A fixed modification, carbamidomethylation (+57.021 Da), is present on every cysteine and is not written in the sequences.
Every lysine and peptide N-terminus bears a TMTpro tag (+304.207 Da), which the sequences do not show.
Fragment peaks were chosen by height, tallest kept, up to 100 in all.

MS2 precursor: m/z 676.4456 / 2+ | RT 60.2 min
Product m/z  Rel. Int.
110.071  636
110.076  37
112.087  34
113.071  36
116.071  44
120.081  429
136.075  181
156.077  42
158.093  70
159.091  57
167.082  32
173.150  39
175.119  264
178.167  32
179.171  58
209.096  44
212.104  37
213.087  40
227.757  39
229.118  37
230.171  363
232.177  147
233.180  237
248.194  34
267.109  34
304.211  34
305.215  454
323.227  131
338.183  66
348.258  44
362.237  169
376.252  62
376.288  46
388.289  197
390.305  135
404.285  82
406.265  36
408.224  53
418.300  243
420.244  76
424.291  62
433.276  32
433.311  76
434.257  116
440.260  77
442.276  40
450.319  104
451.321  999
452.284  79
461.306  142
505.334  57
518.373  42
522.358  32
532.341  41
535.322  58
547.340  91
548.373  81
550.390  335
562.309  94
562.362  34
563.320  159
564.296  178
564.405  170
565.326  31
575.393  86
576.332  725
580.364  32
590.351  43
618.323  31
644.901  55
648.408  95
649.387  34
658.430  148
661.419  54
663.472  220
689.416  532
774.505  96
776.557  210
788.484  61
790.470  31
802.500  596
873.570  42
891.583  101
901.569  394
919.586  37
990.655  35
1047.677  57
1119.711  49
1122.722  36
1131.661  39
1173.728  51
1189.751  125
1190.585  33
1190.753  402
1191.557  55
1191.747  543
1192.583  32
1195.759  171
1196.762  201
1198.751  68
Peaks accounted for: 451.321: y1+, 550.390: y2+, 663.472: y3+, 776.557: y4+, 891.583: y5+, 990.655: y6+, 362.237: b1+, 461.306: b2+, 576.332: b3+, 689.416: b4+, 802.500: b5+, 901.569: b6+, 873.570: y5-H2O+, 433.311: a2+, 661.419: a4+, 774.505: a5+, 305.215: cleaved tag
Call: GVDLLVK
How sure: confident
Also possible: n/a
Mods: only the fixed ones; Monoisotopic mass: 1350.8732 Da; Error: +2.6 ppm; Share of listed intensity explained: 38%; Backbone bonds with an ion: 6 of 6; Protein match: Inhibitor of Bruton tyrosine kinase (IBTK, Q9P2D0); Organism: Homo sapiens; Measured neutral mass: 1350.877 Da

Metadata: The sample was prepared from Homo sapiens. The sample: material: cells. Proteolysis: trypsin. Frag. method: HCD.